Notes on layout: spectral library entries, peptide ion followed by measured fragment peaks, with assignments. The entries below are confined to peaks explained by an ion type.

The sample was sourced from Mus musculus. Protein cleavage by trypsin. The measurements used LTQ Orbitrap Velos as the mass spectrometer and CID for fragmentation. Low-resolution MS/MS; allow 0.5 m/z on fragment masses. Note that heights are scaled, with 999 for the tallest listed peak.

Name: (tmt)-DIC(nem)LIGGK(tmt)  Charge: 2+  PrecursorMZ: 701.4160
345.23	461	b1
376.38	200	y1
430.27	160	a2
433.29	179	y2
458.22	228	b2
490.27	999	y3
491.26	90	y3+i
603.38	440	y4
686.27	380	b3
687.29	121	b3+i
692.46	182	prec-H2O(2+)
716.52	226	y5
799.41	574	b4
800.38	131	b4+i
884.47	122	a5
912.47	663	b5
913.41	110	b5+i
944.52	683	y6
945.50	84	y6+i
969.52	161	b6
1026.50	108	b7
1057.57	415	y7
1058.59	59	y7+i
Confidence in the match: very high

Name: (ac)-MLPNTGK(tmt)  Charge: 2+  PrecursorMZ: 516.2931
287.14	21	b2
364.22	101	y5-H2O(2+)
373.26	999	y5(2+)
429.80	309	y6(2+)
433.30	62	y2
498.22	11	b4
507.43	483	prec-H2O(2+)
534.29	22	y3
599.27	72	b5
656.29	11	b6
745.38	136	y5
746.36	13	y5+i
Confidence in the match: very high

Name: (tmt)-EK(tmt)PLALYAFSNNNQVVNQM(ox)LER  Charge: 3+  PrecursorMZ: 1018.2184
564.33	153	y4
672.93	430	b8(2+)
746.60	373	b9(2+)
806.34	514	y6
807.41	131	y6+i
846.96	220	b11(2+)
904.06	322	b12(2+)
905.34	486	y7
906.32	183	y7+i
961.25	517	b13(2+)
1024.97	153	b14(2+)
1065.79	150	b15-H2O(2+)
1074.56	999	b15(2+)
1124.24	923	b16(2+)
1236.37	117	b18-H2O(2+)
1245.17	325	b18(2+)
1273.61	239	b7
1274.59	141	b7+i
1318.82	193	b19(2+)
1344.72	176	b8
1345.86	115	b8+i
1375.12	122	b20(2+)
1439.59	145	b21(2+)
Confidence in the match: very high